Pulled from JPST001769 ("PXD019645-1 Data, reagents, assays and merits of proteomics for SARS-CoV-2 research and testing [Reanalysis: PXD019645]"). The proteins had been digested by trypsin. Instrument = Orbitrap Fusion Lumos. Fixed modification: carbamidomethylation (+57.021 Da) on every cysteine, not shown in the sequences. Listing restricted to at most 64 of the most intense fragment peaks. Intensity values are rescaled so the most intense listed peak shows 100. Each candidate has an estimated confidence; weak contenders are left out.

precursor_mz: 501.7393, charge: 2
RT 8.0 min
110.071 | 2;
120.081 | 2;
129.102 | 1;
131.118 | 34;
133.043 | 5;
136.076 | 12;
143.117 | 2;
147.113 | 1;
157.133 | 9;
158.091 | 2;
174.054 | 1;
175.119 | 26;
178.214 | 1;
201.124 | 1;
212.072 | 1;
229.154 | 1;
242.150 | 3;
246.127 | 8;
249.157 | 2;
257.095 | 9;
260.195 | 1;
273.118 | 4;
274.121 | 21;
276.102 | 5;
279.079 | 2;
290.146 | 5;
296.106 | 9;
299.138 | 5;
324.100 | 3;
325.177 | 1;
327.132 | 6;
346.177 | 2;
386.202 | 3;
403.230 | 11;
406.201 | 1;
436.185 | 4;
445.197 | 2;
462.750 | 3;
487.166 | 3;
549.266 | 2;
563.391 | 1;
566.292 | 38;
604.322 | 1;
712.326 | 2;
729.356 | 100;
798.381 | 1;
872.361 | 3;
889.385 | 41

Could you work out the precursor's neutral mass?
Multiplying (m/z − 1.00728) by 2 gives a neutral mass of 1001.464 Da.

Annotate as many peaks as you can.
y1	175.119
y2	290.146
y3	403.230
y4	566.292
y5	729.356
y6	889.385
y6++	445.197
b2	274.121
y1-NH3	158.091
y2-NH3	273.118
y3-NH3	386.202
y4-NH3	549.266
y5-NH3	712.326
y6-NH3	872.361
a2	246.127
int(CY-CO)	296.106
int(YY-CO)	299.138
int(CY)	324.100
int(YY)	327.132
int(CYY)	487.166
imm C(cam)	133.043
imm Y	136.076

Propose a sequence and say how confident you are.
1. LCYYIDR (0.99)